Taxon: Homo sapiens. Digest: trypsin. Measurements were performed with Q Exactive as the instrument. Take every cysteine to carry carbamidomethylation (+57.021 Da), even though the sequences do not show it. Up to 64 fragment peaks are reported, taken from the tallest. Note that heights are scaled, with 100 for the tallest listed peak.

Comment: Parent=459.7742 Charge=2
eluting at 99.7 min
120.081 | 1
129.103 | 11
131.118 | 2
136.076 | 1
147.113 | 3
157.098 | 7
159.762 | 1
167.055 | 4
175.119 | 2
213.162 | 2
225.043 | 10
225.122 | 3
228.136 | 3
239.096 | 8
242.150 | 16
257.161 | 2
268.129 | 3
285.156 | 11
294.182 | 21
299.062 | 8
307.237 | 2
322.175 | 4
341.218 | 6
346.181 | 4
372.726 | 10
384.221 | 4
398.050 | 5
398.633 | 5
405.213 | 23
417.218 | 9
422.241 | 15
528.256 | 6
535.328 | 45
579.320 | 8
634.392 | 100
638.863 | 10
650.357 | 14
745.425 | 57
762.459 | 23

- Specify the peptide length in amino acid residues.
  Residues: 7.

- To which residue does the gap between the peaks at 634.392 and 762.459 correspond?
  The gap equals 128.067 and corresponds to glutamine (Q), which has a residue mass of 128.059.

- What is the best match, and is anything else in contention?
  [Carbamyl]-LQVIQFK (prob. 90%)

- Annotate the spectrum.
  y5 (634.392); y6-NH3 (745.425); y4 (535.328); y3-NH3 (405.213); y6 (762.459); y2 (294.182); int. IQ (242.150); y3 (422.241); a1 (129.103); b2 (285.156); b1 (157.098); int. QVI (341.218); b3 (384.221); b2-NH3 (268.129); y1 (147.113); int. QV (228.136); a2 (257.161); int. VI (213.162); imm. F (120.081)

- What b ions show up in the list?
  b1, b2 and b3.

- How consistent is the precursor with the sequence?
  The m/z should be 459.7740 in theory, so the error is +0.4 ppm.